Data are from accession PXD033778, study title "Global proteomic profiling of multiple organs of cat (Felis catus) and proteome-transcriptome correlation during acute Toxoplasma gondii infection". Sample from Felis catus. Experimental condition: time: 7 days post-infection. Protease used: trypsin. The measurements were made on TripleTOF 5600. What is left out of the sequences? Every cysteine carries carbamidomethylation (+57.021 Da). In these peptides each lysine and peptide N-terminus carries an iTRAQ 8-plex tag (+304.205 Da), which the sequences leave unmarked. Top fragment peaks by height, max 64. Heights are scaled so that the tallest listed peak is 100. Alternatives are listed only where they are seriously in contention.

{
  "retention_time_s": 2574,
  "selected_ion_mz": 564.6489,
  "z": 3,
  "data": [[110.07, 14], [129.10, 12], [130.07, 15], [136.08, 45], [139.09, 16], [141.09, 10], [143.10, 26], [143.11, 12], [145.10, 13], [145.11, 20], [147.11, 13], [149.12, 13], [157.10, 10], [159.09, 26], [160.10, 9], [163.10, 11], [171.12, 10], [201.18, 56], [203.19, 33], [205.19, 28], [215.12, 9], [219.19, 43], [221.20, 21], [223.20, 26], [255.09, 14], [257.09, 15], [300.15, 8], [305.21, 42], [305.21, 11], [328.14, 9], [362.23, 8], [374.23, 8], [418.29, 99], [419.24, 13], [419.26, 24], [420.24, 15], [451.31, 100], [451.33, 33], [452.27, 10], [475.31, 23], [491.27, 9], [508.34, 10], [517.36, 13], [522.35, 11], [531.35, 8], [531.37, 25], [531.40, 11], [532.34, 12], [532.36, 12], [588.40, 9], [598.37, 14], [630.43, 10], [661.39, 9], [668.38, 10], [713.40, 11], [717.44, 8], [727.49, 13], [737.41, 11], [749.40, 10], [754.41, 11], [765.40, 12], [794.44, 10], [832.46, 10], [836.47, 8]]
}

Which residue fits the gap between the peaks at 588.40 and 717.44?
A difference of 129.04 is observed; it matches glutamate (E), residue mass 129.04.

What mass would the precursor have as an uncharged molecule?
Using (m/z − 1.00728) × 3, the mass is 1690.925 Da.

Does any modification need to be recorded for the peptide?
None.

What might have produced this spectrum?
LGLEDFDFK
Probability correct: 99%

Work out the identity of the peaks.
451.31 -> y1, 418.29 -> b1, 305.21 -> tag ion, 475.31 -> b2, 713.40 -> y3, 832.46 -> b5, 588.40 -> b3, 717.44 -> b4

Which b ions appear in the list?
b1, b2, b3, b4 and b5.

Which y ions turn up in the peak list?
y1 and y3.